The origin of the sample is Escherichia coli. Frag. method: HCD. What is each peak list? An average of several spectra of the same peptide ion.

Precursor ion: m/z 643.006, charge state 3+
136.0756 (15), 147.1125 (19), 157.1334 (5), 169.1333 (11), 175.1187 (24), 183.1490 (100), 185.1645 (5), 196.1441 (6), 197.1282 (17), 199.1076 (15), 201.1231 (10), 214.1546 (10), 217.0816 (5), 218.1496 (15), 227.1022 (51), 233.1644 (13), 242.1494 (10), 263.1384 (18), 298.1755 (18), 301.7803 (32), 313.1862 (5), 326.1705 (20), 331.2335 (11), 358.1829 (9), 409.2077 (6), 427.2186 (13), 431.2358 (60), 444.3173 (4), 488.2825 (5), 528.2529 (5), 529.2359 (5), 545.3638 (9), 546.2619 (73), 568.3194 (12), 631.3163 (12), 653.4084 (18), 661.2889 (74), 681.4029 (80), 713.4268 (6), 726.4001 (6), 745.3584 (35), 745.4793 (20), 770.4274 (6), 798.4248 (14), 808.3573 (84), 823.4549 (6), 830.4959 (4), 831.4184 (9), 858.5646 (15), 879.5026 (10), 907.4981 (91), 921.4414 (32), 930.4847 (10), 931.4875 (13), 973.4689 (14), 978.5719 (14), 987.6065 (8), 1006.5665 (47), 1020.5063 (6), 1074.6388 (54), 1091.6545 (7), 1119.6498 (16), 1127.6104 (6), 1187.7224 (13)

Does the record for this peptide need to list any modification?
Yes, the peptide carries deamidation on N13.

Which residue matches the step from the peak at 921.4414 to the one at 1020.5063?
Taking the difference yields 99.0649, in agreement with valine (V), residue mass 99.0684.

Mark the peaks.
175.1187 is y1 | 431.2358 is y4 | 546.2619 is y5 | 661.2889 is y6 | 808.3573 is y7 | 921.4414 is y8 | 1020.5063 is y9 | 358.1829 is b3 | 568.3194 is b5 | 681.4029 is b6 | 907.4981 is b8 | 1006.5665 is b9 | 1119.6498 is b10 | 529.2359 is y5-NH3 | 653.4084 is a6 | 879.5026 is a8 | 978.5719 is a9 | 1091.6545 is a10 | 199.1076 is int(PE-CO) | 227.1022 is int(PE) | 326.1705 is int(PEV)

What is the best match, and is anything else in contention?
NSRPLLPEVLFDN(deam)GQAR
Certainty: 99%

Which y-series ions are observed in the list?
y1, y4, y5, y6, y7, y8 and y9.

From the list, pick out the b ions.
b3, b5, b6, b8, b9 and b10.

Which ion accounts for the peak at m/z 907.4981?
For m/z 907.4981, the assignment is b8: the first 8 residues (NSRPLLPE), charge 1+.

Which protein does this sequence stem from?
Diaminopimelate decarboxylase (lysA, P00861), residues 387 to 403.